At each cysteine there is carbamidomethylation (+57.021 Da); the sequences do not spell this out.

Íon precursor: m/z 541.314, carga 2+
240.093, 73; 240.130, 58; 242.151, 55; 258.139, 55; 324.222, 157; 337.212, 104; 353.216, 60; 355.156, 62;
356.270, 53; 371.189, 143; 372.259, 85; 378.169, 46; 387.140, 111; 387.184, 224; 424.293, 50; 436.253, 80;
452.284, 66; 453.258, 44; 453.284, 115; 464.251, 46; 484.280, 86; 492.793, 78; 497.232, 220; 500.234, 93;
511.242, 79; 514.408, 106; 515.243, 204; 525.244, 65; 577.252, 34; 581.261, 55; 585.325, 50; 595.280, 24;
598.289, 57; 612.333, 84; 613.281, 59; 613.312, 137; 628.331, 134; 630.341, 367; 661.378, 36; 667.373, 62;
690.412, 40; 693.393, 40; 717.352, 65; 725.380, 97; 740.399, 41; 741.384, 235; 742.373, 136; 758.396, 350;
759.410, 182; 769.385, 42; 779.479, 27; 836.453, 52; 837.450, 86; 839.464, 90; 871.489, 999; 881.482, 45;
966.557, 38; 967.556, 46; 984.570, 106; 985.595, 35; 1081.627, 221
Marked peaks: 372.26: y3 +KPK, 630.34: y5 +EE, 758.40: y6 +Q, 871.49: y7 +I, 436.25: y7++, 984.57: y8 +I, 492.79: y8++, 324.22: b3 +PII, 452.28: b4 +Q, 484.28: y4-NH3, 242.15: y4-H2O++, 612.33: y5-H2O, 613.31: y5-NH3, 740.40: y6-H2O, 741.38: y6-NH3, 371.19: y6-NH3++, 966.56: y8-H2O, 967.56: y8-NH3, 424.29: a4, 1081.63: precursor, 387.18: int(EEK), 500.23: int(IQEE), 515.24: int(QEEK)
ID: PIIQEEKPK
Reliability: 0.98
Lower-ranked matches: none found
Modifications: none | Elemental formula: C49H84N12O15 | Calculated monoisotopic mass: 1080.6179 Da | Share of listed intensity explained: 59% | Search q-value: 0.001 | From protein: Protein disulfide-isomerase A3 (Pdia3, P27773) | Position in protein: 488-496 | Species: Mus musculus | Observed mass: 1080.613 Da | Specificity: one end was not made by the enzyme | Residues the ladder does not order: K7-K9

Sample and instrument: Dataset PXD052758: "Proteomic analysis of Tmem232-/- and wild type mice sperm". Sample from Mus musculus. The sample: material: sperm from caudal epididymis; time: 8 weeks old; multiplexed genotypes: Tmem232 knockout and wild type. Enzymatic digestion was performed using trypsin. Instrument = timsTOF Pro. Fragment m/z values are singly charged equivalents where a charge could be assigned, and as recorded otherwise.